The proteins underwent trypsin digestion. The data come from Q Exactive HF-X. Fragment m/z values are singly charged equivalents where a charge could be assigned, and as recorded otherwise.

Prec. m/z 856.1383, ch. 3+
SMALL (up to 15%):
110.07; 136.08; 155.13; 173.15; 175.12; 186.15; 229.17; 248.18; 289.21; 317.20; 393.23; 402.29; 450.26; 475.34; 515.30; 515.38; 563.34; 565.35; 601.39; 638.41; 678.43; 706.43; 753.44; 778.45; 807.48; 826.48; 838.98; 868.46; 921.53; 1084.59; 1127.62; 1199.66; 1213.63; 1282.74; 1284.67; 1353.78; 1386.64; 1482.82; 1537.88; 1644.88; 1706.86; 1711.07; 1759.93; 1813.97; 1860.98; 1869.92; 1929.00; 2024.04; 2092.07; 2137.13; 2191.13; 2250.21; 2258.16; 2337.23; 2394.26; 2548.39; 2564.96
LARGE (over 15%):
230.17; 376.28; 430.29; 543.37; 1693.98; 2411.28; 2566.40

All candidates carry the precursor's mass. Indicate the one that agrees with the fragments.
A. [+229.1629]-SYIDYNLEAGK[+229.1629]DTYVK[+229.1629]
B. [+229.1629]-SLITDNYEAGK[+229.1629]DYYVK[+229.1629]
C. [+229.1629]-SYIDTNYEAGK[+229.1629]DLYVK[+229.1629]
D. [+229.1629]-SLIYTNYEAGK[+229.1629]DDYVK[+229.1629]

D, that is, [+229.1629]-SLIYTNYEAGK[+229.1629]DDYVK[+229.1629]. Matches (b and y ions) = 8 for A, 12 for B, 8 for C and 26 for D.

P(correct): 99%
Interpreted peaks: 136.08 immonium Y, 230.17 cleaved tag, 289.21 a1, 317.20 b1, 376.28 y1, 402.29 a2, 430.29 b2, 475.34 y2, 515.38 a3, 543.37 b3, 638.41 y3, 706.43 b4, 753.44 y4, 807.48 b5, 868.46 y5, 921.53 b6, 1084.59 b7, 1213.63 b8, 1282.74 y7, 1284.67 b9, 1353.78 y8, 1482.82 y9, 1759.93 y11, 1813.97 b12, 1860.98 y12, 1929.00 b13, 2024.04 y13, 2092.07 b14, 2137.13 y14, 2191.13 b15, 2250.21 y15, 2566.40 p